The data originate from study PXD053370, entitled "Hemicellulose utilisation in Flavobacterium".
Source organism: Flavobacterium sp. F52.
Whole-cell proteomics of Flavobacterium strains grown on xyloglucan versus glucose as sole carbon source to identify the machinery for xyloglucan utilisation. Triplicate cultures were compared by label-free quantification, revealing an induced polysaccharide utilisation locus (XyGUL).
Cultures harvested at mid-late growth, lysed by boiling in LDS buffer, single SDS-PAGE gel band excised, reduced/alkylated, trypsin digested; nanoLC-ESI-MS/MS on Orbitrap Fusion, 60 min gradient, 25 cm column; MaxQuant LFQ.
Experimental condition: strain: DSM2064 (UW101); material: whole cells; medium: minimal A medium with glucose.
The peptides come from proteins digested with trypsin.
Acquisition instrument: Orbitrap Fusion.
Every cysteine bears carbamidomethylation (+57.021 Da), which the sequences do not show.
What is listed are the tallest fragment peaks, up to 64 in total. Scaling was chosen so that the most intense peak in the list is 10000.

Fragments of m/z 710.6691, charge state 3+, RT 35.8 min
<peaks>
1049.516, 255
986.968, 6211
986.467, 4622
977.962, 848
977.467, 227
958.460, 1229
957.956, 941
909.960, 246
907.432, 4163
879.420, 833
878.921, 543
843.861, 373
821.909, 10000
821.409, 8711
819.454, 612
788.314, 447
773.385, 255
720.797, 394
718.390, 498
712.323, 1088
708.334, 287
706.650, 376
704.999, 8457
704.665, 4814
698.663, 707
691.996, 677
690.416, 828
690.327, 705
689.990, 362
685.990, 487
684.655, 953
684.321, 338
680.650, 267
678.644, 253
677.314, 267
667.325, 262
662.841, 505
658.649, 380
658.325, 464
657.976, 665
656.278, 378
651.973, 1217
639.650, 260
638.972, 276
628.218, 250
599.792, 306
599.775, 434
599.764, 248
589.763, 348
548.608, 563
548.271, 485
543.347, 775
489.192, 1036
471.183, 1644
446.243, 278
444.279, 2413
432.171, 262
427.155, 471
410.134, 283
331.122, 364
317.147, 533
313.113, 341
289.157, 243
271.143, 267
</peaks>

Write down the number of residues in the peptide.
20 amino acid residues.

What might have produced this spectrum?
GTGTGDPGYKFDDEFVPSLK (prob. 0.99)

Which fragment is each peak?
y(14)^2+ 13C = 821.909, y(14)^2+ = 821.409, p-NH3^3+ = 704.999, y(18)^2+ 13C = 986.968, p-H2O^3+ = 704.665, y(18)^2+ = 986.467, y(16)^2+ = 907.432, y(4) = 444.279, b(6)-H2O = 471.183, y(17)^2+ 13C = 958.460, b(6) = 489.192, y(17)^2+ = 957.956, y(18)-NH3^2+ = 977.962, y(15)^2+ 13C = 879.420, y(6) = 690.416, y(5) = 543.347, y(18)^3+ = 657.976, y(7) = 819.454, y(15)^2+ = 878.921, b(4) = 317.147, y(11)^2+ = 662.841, b(9)-H2O = 788.314, b(14)^2+ = 720.797, b(13)^2+ = 656.278, b(16)^2+ = 843.861, GTGD internal = 331.122, PGYKFD internal = 708.334, y(17)^3+ = 638.972, y(9) = 1049.516, y(18)-H2O^2+ = 977.467